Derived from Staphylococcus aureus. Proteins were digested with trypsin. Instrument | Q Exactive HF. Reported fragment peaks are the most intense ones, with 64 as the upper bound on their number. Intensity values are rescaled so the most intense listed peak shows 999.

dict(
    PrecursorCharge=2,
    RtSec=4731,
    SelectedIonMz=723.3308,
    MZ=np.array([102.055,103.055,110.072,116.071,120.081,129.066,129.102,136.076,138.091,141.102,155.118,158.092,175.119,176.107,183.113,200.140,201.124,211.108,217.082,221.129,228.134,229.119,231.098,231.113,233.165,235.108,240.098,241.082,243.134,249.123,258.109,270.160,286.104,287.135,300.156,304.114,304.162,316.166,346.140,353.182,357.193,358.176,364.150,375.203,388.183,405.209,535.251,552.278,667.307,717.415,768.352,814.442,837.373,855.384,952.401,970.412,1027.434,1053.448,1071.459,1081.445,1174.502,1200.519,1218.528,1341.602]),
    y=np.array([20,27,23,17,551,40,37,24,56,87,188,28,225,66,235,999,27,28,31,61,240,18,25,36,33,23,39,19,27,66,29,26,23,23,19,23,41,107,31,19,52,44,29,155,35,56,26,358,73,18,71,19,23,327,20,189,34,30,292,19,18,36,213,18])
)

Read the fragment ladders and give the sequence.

In neutral form, the 2+ precursor at m/z 723.3308 has a mass of 1444.647 Da.

With water plus a proton (19.018) as the starting point, the y ladder from the C-terminus reads:
y1 175.119: +156.101 = R
y2 304.162: +129.043 = E
y3 405.209: +101.047 = T
y4 552.278: +147.069 = F
y5 667.307: +115.029 = D
y6 768.352: +101.045 = T
y7 855.384: +87.032 = S
y8 970.412: +115.028 = D
y9 1071.459: +101.047 = T
y10 1218.528: +147.069 = F
Intact peptide (MH+) less the final y ion: 227.13 = a gap, perhaps A + R, or L/I + N, or Q + V

The b ladder begins at 1.007 (a proton) and is read from the N-terminus:
b2 228.134: +227.127 = a gap, perhaps A + R, or L/I + N, or Q + V
b3 375.203: +147.069 = F

Putting the steps together: {227.127}FTDSTDFTER. This is not a full sequence.

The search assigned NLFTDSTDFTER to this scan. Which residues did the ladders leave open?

227.127 = NL (calculated 227.127)
Peptide mass: 1444.647 Da (calculated).

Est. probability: 99%
Assigned peaks:
102.06: E immonium
120.08: F immonium
158.09: y_1-NH3
175.12: y_1
200.14: a_2
211.11: b_2-NH3
217.08: int TD
221.13: int FT-CO
228.13: b_2
231.10: int TE
231.11: int FT-H2O
249.12: int FT
286.10: int TDS-H2O
287.14: y_2-NH3
304.11: int TDS
304.16: y_2
346.14: int FTD-H2O
357.19: b_3-H2O
358.18: b_3-NH3
364.15: int FTD
375.20: b_3
388.18: y_3-NH3
405.21: y_3
535.25: y_4-NH3
552.28: y_4
667.31: y_5
768.35: y_6
837.37: y_7-H2O
855.38: y_7
952.40: y_8-H2O
970.41: y_8
1053.45: y_9-H2O
1071.46: y_9
1200.52: y_10-H2O
1218.53: y_10